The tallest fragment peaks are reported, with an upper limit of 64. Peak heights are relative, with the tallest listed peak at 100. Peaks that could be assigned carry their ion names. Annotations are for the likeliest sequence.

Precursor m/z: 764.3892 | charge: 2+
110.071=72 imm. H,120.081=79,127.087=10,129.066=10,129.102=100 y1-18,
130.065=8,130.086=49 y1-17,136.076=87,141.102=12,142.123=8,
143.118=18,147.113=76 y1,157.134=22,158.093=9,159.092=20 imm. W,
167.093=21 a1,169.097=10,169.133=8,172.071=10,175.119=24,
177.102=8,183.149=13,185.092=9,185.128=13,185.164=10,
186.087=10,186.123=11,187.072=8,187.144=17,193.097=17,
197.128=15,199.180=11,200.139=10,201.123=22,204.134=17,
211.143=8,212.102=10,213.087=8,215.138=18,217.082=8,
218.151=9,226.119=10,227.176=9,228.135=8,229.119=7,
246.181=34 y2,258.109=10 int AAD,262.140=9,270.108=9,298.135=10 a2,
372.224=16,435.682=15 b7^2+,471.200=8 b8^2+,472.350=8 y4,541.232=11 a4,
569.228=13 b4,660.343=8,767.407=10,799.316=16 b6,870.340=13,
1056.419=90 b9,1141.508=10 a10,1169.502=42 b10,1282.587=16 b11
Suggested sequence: [Carbamidomethyl]-HMGWTEAADLIVK
Match confidence: 25%
Other possibilities: H[Carbamidomethyl]MGWTEAADLIVK [5%]
The peaks do not settle the modification site.
Neutral mass: 1526.764 Da

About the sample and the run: organism=Escherichia coli. Proteins were subjected to digestion with trypsin. Spectra were recorded on Q Exactive using HCD fragmentation.